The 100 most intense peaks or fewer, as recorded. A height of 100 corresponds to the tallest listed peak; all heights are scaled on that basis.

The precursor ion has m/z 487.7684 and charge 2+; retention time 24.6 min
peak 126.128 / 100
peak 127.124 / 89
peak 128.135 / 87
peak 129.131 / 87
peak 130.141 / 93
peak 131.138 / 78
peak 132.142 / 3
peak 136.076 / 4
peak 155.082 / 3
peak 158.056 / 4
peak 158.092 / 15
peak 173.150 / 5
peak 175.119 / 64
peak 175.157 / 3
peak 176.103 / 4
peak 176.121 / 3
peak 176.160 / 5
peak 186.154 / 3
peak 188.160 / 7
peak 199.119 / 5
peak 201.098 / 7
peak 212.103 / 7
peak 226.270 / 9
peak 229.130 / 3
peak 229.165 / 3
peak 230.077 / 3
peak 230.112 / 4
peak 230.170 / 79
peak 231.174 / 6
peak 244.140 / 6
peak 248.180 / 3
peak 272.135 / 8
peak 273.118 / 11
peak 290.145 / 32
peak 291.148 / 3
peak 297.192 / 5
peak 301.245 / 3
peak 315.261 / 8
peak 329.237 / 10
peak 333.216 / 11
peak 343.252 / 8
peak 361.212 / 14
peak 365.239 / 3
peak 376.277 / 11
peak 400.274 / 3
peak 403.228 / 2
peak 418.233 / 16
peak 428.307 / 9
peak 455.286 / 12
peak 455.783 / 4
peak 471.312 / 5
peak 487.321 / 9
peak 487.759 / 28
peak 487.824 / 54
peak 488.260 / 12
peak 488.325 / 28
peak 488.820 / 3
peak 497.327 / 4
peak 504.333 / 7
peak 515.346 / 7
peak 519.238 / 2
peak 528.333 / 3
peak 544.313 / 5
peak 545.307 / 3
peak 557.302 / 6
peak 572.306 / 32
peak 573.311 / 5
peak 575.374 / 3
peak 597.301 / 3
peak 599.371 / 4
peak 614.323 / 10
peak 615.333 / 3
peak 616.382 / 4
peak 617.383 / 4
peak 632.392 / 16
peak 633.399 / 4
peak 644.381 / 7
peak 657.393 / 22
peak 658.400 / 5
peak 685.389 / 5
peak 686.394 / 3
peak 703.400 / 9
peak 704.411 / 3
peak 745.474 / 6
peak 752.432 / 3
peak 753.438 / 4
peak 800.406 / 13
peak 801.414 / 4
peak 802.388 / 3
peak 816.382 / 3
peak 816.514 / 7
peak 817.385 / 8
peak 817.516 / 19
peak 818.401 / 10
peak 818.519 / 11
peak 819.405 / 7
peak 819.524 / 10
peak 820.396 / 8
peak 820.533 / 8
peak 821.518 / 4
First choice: [TMT6plex]-MGPGIDR (99%)
Chemical formula: C38[13C]4H72N11[15N]O12S
Theoretical neutral mass: 973.5218 Da
Precursor error: +0.5 ppm
Protein: Heterogeneous nuclear ribonucleoprotein M (HNRNPM, P52272)
Organism: Homo sapiens
Residues the ladder does not order: P3-G4
Ions assigned: 126.128 [reporter ion] | 127.124 [reporter ion] | 128.135 [reporter ion] | 129.131 [reporter ion] | 130.141 [reporter ion] | 131.138 [reporter ion] | 132.142 [reporter ion 13C] | 158.092 [y1-17] | 175.119 [y1] | 176.121 [y1 13C] | 212.103 [internal-GPG] | 230.170 [intact tag] | 231.174 [intact tag 13C] | 272.135 [y2-18] | 273.118 [y2-17] | 290.145 [y2] | 291.148 [y2 13C] | 333.216 [a1] | 361.212 [b1] | 403.228 [y3] | 418.233 [b2] | 544.313 [a4] | 557.302 [y5] | 572.306 [b4] | 573.311 [b4 13C] | 597.301 [y6-17] | 614.323 [y6] | 615.333 [y6 13C] | 657.393 [a5] | 658.400 [a5 13C] | 685.389 [b5] | 686.394 [b5 13C] | 800.406 [b6] | 801.414 [b6 13C]

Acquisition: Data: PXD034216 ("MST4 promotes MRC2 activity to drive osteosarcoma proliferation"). Biological source: Homo sapiens. The sample: strain: SaOS-2; material: osteosarcoma cells; tmt mix: MST4 overexpression and empty vector control, three replicates each. Protein digestion was performed with trypsin. Instrument: Orbitrap Fusion; fragmentation: HCD.